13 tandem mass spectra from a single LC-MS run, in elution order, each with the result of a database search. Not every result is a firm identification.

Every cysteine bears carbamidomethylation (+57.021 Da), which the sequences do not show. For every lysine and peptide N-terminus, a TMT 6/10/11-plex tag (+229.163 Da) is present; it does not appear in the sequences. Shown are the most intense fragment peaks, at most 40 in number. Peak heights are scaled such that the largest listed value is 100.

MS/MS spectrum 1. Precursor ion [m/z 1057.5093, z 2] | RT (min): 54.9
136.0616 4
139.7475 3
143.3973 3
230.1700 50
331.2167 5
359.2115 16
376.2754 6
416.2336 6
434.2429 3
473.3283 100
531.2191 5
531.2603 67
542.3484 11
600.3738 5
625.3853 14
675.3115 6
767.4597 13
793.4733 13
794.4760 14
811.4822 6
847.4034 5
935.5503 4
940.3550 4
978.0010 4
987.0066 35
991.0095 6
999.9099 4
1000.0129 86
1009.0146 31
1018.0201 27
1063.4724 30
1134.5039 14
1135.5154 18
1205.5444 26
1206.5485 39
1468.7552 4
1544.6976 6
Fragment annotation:
230.1700: intact tag
331.2167: a1
359.2115: b1
376.2754: y1
416.2336: b2
473.3283: y2
531.2603: b3
542.3484: y3-98
675.3115: b5
811.4822: y6-98
847.4034: b7
1063.4724: b9
1134.5039: b10
1135.5154: b10 M+1
1205.5444: b11
Best match: EGDGSATTDAAPATS[+79.9663]PK
Confidence: 95%
Theoretical neutral mass: 2112.9982 Da
Intensity explained: 53%
Protein match: Neuromodulin (Gap43, P06837)
Observed mass: 2113.004 Da

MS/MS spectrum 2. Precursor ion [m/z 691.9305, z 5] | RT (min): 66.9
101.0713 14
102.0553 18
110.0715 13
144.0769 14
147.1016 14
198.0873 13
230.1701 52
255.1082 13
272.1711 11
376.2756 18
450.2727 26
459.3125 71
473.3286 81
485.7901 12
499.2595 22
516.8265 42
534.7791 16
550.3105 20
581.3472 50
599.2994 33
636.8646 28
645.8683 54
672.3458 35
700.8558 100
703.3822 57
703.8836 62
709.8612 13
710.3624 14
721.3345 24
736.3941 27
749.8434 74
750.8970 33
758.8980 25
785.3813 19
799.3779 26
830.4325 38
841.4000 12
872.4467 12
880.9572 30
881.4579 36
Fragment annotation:
101.0713: imm(Q)
102.0553: imm(E)
230.1701: intact tag
376.2756: y1
450.2727: b4-98(2+)
459.3125: y4(2+)
473.3286: y2
485.7901: b5-98(2+)
499.2595: b4(2+)
516.8265: y5(2+)
534.7791: b5(2+)
550.3105: b6-98(2+)
581.3472: y6(2+)
599.2994: b6(2+)
636.8646: y7-18(2+)
645.8683: y7(2+)
700.8558: b9-98(2+)
703.3822: y8(2+)
703.8836: y8(2+) M+1
721.3345: b8(2+)
749.8434: b9(2+)
758.8980: y9-17(2+)
799.3779: b10(2+)
830.4325: y11-98(2+)
880.9572: y12-98(2+)
881.4579: y12-98(2+) M+1
Best match: QKS[+79.9663]DAEEDGVTGS[+79.9663]QDEEDSKPK
Confidence: 95%
Theoretical neutral mass: 3454.6201 Da
Intensity explained: 81%
Protein match: Calnexin (Canx, P35564)
Observed mass: 3454.616 Da

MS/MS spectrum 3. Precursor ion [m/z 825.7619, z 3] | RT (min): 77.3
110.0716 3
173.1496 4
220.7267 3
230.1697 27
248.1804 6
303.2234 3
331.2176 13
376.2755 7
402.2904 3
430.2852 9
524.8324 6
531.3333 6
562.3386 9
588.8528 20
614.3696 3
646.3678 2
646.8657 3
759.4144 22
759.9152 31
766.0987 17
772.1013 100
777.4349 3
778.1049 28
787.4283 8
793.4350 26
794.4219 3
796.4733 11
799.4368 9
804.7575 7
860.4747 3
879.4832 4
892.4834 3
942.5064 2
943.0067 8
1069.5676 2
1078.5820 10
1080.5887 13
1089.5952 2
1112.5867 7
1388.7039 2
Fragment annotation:
230.1697: intact tag
303.2234: a1
331.2176: b1
376.2755: y1
402.2904: a2
430.2852: b2
531.3333: b3
562.3386: y3
588.8528: y6(2+)
614.3696: b4-64
646.3678: y7(2+)
646.8657: y7(2+) M+1
759.4144: y9(2+)
759.9152: y9(2+) M+1
860.4747: b6-98
Best match: TVTM[+15.9949]IS[+79.9663]PEDEQKGEK
Confidence: 99%
Theoretical neutral mass: 2474.2584 Da
Intensity explained: 36%
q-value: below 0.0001
Observed mass: 2474.264 Da

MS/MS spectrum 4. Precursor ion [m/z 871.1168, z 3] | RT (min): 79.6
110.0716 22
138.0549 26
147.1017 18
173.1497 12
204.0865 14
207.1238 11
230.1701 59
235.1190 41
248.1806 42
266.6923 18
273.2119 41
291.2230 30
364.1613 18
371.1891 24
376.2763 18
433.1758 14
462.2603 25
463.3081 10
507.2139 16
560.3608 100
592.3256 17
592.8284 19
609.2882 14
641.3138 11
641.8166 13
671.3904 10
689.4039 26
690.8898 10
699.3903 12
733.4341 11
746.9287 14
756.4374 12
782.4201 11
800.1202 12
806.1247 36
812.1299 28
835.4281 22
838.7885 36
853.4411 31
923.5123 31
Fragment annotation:
110.0716: imm(H)
230.1701: intact tag
273.2119: a1
364.1613: internal PHE
376.2763: y1
462.2603: y6(2+)
463.3081: y2
560.3608: y3
641.3138: b8-98(2+)
641.8166: b8-98(2+) M+1
671.3904: y4-18
689.4039: y4
923.5123: y6
Best match: ANS[+79.9663]KSEGS[+79.9663]PVLPHEPSK
Confidence: 40%
Not ruled out: ANSKS[+79.9663]EGS[+79.9663]PVLPHEPSK, 35%; ANS[+79.9663]KS[+79.9663]EGSPVLPHEPSK, 15%
The site of the modification is ambiguous.
Protein match: Traf2 and NCK-interacting protein kinase (Tnik, P83510)
Observed mass: 2610.329 Da

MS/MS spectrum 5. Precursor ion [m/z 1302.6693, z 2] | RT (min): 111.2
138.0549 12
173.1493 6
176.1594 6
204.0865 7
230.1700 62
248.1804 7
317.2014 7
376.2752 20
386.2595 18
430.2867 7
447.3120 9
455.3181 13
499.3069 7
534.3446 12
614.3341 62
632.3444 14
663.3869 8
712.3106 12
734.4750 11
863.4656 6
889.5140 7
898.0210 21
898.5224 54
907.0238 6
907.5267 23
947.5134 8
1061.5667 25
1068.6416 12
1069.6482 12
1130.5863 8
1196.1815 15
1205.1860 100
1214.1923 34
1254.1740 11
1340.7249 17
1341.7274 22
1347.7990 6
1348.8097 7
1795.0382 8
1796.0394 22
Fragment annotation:
230.1700: intact tag
317.2014: b1
376.2752: y1
430.2867: b2
447.3120: y2
499.3069: b3-98
534.3446: y3
614.3341: b4-98
663.3869: y4
712.3106: b4
863.4656: y6
898.0210: y13-98(2+)
1061.5667: y8
1068.6416: b6-98
1069.6482: b6-98 M+1
1130.5863: y9-98
1340.7249: y11-98
1341.7274: y11-98 M+1
1795.0382: y13-98
Best match: SLS[+79.9663]DPKPLS[+79.9663]PTAEESAK
Confidence: 98%
Theoretical neutral mass: 2603.3105 Da
Intensity explained: 46%
Protein match: Protein bassoon (Bsn, O88737)
Observed mass: 2603.324 Da

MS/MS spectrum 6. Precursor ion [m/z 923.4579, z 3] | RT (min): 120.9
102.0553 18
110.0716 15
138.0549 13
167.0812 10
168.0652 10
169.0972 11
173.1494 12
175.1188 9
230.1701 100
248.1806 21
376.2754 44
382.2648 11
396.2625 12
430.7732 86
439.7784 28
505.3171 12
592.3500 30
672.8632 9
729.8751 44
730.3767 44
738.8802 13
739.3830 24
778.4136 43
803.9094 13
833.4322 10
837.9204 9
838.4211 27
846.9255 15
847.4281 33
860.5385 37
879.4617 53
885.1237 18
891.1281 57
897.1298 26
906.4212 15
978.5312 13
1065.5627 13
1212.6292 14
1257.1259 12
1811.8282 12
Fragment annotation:
102.0553: imm(E)
230.1701: intact tag
376.2754: y1
396.2625: b3(2+)
430.7732: b4-98(2+)
505.3171: y2
592.3500: y3
729.8751: b9-98(2+)
730.3767: b9-98(2+) M+1
778.4136: y5
846.9255: b11-98(2+)
860.5385: b4-98
879.4617: y6
978.5312: y7
1065.5627: y8
1212.6292: y9
Best match: GFKS[+79.9663]PPCEDFSVTGESEK
Confidence: 99%
Theoretical neutral mass: 2767.3384 Da
Intensity explained: 58%
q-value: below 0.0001
Protein match: Microtubule-associated protein 1A (Map1a, Q9QYR6)
Observed mass: 2767.352 Da

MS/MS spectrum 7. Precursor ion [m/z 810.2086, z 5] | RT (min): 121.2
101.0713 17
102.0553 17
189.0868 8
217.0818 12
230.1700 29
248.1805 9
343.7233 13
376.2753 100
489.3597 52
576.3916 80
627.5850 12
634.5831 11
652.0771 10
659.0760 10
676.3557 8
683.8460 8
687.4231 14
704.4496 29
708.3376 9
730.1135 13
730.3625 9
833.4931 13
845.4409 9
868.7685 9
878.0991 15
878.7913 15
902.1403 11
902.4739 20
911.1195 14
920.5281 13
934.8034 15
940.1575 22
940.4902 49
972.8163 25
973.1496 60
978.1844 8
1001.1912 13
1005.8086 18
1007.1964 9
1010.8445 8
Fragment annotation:
101.0713: imm(Q)
102.0553: imm(E)
230.1700: intact tag
343.7233: y4-18(2+)
376.2753: y1
489.3597: y2
576.3916: y3
687.4231: y4-17
704.4496: y4
833.4931: y5
920.5281: y6
Best match: VES[+79.9663]EES[+79.9663]GDEEGKKHGGGGIVANLSEQSLK
Confidence: 55%
Observed mass: 4046.007 Da

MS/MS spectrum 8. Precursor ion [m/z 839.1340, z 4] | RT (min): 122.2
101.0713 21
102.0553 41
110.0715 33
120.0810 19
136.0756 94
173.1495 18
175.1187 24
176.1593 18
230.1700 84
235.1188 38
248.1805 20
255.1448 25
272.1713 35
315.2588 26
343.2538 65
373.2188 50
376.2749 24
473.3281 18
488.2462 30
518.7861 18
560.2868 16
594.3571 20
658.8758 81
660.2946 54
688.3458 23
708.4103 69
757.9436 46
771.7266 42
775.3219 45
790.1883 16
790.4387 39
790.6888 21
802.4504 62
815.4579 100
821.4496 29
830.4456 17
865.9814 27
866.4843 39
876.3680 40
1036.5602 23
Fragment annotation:
102.0553: imm(E)
175.1187: y1
230.1700: intact tag
255.1448: y2-17
272.1713: y2
315.2588: a1
343.2538: b1
373.2188: y3
488.2462: y4
594.3571: b7(2+)
658.8758: b8(2+)
660.2946: y6
708.4103: b9(2+)
757.9436: b10(2+)
775.3219: y7
802.4504: a6
815.4579: b11(2+)
830.4456: b6
865.9814: b12(2+)
866.4843: b12(2+) M+1
876.3680: y8
Best match: LPSSTDKEVVDTLS[+79.9663]NGS[+79.9663]ETDGDDTPR
Confidence: 90%
Theoretical neutral mass: 3352.5002 Da
Intensity explained: 65%
Protein match: Trafficking protein particle complex subunit 12 (Trappc12, Q8K2L8)
Observed mass: 3352.507 Da

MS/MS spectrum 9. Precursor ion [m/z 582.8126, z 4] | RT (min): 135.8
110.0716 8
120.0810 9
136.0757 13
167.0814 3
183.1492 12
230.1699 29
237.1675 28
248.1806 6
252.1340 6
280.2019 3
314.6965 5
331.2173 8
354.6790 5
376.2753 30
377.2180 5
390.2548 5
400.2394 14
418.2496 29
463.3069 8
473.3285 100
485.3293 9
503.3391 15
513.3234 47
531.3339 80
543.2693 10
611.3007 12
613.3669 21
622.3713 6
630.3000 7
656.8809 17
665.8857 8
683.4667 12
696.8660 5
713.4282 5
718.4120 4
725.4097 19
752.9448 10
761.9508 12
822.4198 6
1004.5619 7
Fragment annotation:
136.0757: imm(Y)
230.1699: intact tag
237.1675: y2(2+)
331.2173: b1
376.2753: y1
390.2548: a2
400.2394: b2-18
418.2496: b2
473.3285: y2
503.3391: a3
513.3234: b3-18
531.3339: b3
613.3669: y9-98(2+)
683.4667: y4
696.8660: y10-98(2+)
Best match: TSLPPIS[+79.9663]PGRYS[+79.9663]PIPK
Confidence: 85%
Not ruled out: TS[+79.9663]LPPISPGRYS[+79.9663]PIPK, 5%; TS[+79.9663]LPPIS[+79.9663]PGRYSPIPK, 5%
The site of the modification is ambiguous.
Theoretical neutral mass: 2327.2097 Da
Intensity explained: 68%
Protein match: Disks large homolog 2 (Dlg2, Q91XM9)
Observed mass: 2327.221 Da

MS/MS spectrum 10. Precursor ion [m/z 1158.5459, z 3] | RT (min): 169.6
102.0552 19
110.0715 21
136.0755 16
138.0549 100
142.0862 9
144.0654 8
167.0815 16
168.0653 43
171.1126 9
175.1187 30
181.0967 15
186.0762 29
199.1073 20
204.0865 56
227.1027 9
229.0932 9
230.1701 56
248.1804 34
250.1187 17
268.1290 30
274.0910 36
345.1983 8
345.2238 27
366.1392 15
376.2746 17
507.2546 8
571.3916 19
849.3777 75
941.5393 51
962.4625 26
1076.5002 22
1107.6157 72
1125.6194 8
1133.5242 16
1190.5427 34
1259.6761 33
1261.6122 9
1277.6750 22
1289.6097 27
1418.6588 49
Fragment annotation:
102.0552: imm(E)
171.1126: internal LG
175.1187: y1
181.0967: internal PT-18
199.1073: internal PT
227.1027: internal EP
229.0932: internal NGG
230.1701: intact tag
345.1983: b1
345.2238: y3
571.3916: y5
849.3777: b6
941.5393: y9
962.4625: b7
1076.5002: b8
1107.6157: y11-98
1133.5242: b9
1190.5427: b10
1261.6122: a11
1289.6097: b11
1418.6588: b12
Best match: DTSSNDINGGVEPTPSTVST[+79.9663]PS[+79.9663]PSADLLGLR
Confidence: 30%
Not ruled out: DTSSNDINGGVEPT[+79.9663]PSTVSTPS[+79.9663]PSADLLGLR, 15%; DTSSNDINGGVEPTPSTVS[+79.9663]TPS[+79.9663]PSADLLGLR, 10%; DTSSNDINGGVEPTPS[+79.9663]TVSTPS[+79.9663]PSADLLGLR, 10%
The site of the modification is ambiguous.
Observed mass: 3472.616 Da

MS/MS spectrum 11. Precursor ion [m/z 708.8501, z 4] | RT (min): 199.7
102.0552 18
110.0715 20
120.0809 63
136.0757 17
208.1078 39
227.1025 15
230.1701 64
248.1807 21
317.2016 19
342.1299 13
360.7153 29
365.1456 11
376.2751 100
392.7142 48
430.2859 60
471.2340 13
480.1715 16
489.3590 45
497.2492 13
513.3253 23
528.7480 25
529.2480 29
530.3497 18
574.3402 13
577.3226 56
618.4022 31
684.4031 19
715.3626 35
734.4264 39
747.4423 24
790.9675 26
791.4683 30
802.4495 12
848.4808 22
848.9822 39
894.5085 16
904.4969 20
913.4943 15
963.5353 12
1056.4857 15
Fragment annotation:
102.0552: imm(E)
120.0809: imm(F)
227.1025: internal PE
230.1701: intact tag
317.2016: b1
342.1299: internal PED
376.2751: y1
430.2859: b2
489.3590: y2
513.3253: b3-64
574.3402: internal TKD
577.3226: b3
618.4022: y3
734.4264: y8(2+)
747.4423: y4
790.9675: y9(2+)
791.4683: y9(2+) M+1
848.4808: y10(2+)
848.9822: y10(2+) M+1
894.5085: y5
904.4969: y11-17(2+)
Best match: SLM[+15.9949]S[+79.9663]S[+79.9663]PEDLTKDFEELK
Confidence: 99%
Theoretical neutral mass: 2831.3561 Da
Intensity explained: 64%
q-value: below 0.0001
Protein match: Microtubule-associated protein 1B (Map1b, P14873)
Observed mass: 2831.371 Da

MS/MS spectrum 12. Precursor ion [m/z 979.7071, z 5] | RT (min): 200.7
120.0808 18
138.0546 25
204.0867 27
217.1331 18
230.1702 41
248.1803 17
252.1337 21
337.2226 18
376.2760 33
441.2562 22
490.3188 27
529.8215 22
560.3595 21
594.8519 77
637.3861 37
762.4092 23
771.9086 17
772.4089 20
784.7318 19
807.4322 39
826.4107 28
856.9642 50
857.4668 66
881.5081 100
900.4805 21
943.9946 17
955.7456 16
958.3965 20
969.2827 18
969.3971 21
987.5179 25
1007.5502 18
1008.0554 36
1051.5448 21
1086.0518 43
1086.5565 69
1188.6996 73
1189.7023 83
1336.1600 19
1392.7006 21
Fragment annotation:
120.0808: imm(F)
230.1702: intact tag
252.1337: internal PGP
376.2760: y1
441.2562: y5(2+)
490.3188: y2
529.8215: b5(2+)
594.8519: y8(2+)
637.3861: y3
771.9086: b9(2+)
772.4089: b9(2+) M+1
807.4322: b10(2+)
856.9642: b11(2+)
857.4668: b11(2+) M+1
881.5081: y5
900.4805: b12(2+)
943.9946: b13(2+)
987.5179: b14(2+)
1007.5502: y17(2+)
1008.0554: y17(2+) M+1
1051.5448: b15(2+)
1086.0518: b16-98(2+)
1086.5565: b16-98(2+) M+1
1188.6996: y8
1189.7023: y8 M+1
Best match: SQQQKPEEEAVSSSQS[+79.9663]PTATEIPGPLGSGLM[+15.9949]PPLPFFNK
Confidence: 75%
Observed mass: 4893.499 Da

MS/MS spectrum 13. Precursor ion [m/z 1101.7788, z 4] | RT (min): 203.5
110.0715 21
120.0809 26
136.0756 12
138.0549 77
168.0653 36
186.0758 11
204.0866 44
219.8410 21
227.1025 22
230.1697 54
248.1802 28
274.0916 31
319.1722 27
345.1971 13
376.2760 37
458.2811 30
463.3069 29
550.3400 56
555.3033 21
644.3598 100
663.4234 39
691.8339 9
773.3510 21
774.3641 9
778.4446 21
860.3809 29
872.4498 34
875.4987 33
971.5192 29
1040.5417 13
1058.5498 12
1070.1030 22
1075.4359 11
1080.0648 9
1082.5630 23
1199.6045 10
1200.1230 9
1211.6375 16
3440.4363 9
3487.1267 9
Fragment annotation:
120.0809: imm(F)
227.1025: internal PE
230.1697: intact tag
345.1971: b1
376.2760: y1
458.2811: b2
463.3069: y2
550.3400: y3
644.3598: b3
663.4234: y4
778.4446: y5
872.4498: b5
875.4987: y12(2+)
971.5192: b6
1040.5417: b7-18
1058.5498: b7
1082.5630: y16-98(2+)
Best match: DLWPMVSPEDTQS[+79.9663]LSFSEES[+79.9663]PSKETSLDISSK
Confidence: 25%
Not ruled out: DLWPMVSPEDT[+79.9663]QSLSFSEES[+79.9663]PSKETSLDISSK, 20%; DLWPMVSPEDTQSLS[+79.9663]FSEES[+79.9663]PSKETSLDISSK, 10%; DLWPMVS[+79.9663]PEDTQSLSFSEES[+79.9663]PSKETSLDISSK, 5%
The site of the modification is ambiguous.
Observed mass: 4403.086 Da

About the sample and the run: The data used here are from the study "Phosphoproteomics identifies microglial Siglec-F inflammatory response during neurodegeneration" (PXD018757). Species: Mus musculus. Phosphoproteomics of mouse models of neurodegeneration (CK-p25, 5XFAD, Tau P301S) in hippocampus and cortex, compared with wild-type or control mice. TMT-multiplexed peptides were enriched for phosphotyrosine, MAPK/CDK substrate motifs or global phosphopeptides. Sample details: method: TMT labelled, phosphopeptide enrichment, LC-MS/MS. Peptides were produced with trypsin as the protease. The fragments were produced by HCD.